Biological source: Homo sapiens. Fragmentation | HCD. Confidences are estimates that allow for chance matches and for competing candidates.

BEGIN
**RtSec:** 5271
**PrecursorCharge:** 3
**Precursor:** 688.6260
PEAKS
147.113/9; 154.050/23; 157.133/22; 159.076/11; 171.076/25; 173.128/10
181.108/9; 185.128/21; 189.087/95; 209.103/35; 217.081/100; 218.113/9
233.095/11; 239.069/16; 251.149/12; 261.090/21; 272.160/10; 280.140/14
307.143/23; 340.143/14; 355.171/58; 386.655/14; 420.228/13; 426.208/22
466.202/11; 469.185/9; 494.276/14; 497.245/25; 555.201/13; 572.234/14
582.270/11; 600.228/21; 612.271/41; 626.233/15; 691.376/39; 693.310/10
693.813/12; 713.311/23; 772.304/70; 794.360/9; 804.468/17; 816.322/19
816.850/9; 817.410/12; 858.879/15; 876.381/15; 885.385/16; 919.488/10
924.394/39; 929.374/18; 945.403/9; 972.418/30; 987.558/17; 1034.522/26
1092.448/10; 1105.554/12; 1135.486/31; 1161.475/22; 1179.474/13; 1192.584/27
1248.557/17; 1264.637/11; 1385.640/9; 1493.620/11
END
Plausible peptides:
- SEMEMAHLYSLC[Carbamidomethyl]DAAHAQ, 0.99
Modifications: carbamidomethylation on C12 | Bonds covered: 14 of 17 | Protein: Mitochondrial import receptor subunit TOM70 (TOMM70, O94826) | Residues: 577-594 | Protein's organism: Homo sapiens
Ions assigned:
- b2, 217.081
- a2, 189.087
- y7, 772.304
- y3, 355.171
- y6, 612.271
- y16++, 924.394
- AH internal, 209.103
- y10, 1135.486
- y9, 972.418
- y5, 497.245
- y4, 426.208
- b10-H2O, 1161.475
- EM internal, 261.090
- b8, 929.374
- y11, 1248.557
- y8, 885.385
- y15++, 858.879
- MAH internal, 340.143
- y7++, 386.655
- AAH internal, 280.140
- b10, 1179.474
- HL internal, 251.149
- y12++ isotope, 693.813
- EM-CO internal, 233.095
- b9, 1092.448
- y12++, 693.310
- EMAH internal, 469.185
- y14++, 794.360
- AH-CO internal, 181.108
- y2, 218.113